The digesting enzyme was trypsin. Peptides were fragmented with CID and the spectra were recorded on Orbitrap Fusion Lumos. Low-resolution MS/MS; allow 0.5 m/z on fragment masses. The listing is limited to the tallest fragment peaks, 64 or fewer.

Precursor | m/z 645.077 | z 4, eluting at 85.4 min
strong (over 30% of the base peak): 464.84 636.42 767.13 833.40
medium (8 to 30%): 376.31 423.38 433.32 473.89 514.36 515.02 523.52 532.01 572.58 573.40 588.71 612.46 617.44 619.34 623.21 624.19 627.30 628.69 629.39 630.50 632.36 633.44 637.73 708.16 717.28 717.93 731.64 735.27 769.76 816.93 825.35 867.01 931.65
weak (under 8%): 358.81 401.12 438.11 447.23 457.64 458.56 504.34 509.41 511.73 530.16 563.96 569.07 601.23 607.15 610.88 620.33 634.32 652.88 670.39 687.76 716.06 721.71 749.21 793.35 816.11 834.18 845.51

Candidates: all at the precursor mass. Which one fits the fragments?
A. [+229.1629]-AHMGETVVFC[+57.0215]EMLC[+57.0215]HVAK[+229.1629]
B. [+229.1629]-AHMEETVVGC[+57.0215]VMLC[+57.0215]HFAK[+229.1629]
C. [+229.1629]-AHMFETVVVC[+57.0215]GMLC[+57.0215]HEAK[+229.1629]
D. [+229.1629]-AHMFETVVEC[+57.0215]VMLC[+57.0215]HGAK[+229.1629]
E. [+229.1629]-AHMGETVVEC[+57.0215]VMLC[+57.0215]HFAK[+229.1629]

Chosen: D ([+229.1629]-AHMFETVVEC[+57.0215]VMLC[+57.0215]HGAK[+229.1629]). Matched b and y fragment ions: 6 for A, 13 for B, 18 for C, 23 for D and 8 for E.

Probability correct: 99%
Peak assignments: [(376.31, "y1"), (447.23, "y2"), (504.34, "y3"), (652.88, "y9++"), (867.01, "y13++"), (931.65, "y14++"), (845.51, "b5"), (423.38, "b5++"), (473.89, "b6++"), (523.52, "b7++ or y7++"), (717.28, "y10++ or b10++"), (767.13, "y11++ or b11++")]